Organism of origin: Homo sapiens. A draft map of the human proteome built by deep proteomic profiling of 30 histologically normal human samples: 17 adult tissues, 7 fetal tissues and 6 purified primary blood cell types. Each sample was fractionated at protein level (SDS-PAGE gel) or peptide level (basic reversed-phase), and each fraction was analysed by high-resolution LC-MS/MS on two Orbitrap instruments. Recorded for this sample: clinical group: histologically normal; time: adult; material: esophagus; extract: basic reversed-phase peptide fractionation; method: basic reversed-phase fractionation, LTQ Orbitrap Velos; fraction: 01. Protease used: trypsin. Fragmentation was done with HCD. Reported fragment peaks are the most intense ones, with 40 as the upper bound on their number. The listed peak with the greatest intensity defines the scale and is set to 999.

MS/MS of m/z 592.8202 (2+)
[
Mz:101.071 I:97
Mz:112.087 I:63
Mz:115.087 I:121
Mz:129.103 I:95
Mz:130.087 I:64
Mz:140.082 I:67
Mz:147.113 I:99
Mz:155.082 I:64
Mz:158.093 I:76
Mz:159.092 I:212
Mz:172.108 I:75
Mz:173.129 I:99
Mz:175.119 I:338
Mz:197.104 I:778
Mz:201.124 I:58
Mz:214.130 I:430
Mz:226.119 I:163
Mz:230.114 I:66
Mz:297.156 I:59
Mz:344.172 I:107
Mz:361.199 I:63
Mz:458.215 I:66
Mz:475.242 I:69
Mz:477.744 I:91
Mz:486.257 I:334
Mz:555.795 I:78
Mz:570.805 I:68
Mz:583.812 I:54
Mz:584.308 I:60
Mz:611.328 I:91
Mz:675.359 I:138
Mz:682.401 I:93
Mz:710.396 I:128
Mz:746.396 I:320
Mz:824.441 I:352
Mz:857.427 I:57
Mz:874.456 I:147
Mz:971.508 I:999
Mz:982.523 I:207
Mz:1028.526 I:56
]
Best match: GRPQATVNWR
Estimated confidence: very high
Modifications: none; Molecular formula: C51H81N19O14; Precursor error: +4.1 ppm; Intensity explained: 85%; From protein: Titin (TTN, Q8WZ42); Residues: 26347-26356; Order taken from the database: G1-R2
Fragment assignments: 101.07: imm(Q) | 112.09: imm(R-17) | 158.09: y1-17 | 159.09: imm(W) | 173.13: internal TV-28 | 175.12: y1 | 197.10: b2-17 | 201.12: internal TV | 214.13: b2 | 226.12: internal PQ | 297.16: internal PQA | 344.17: y2-17 | 361.20: y2 | 458.22: y3-17 | 475.24: y3 | 477.74: y8-17(2+) | 486.26: y8(2+) | 555.80: y9-17(2+) | 583.81: parent-18(2+) | 584.31: parent-17(2+) | 611.33: b6 | 675.36: y5 | 682.40: a7 | 710.40: b7 | 746.40: y6 | 824.44: b8 | 857.43: y7-17 | 874.46: y7 | 971.51: y8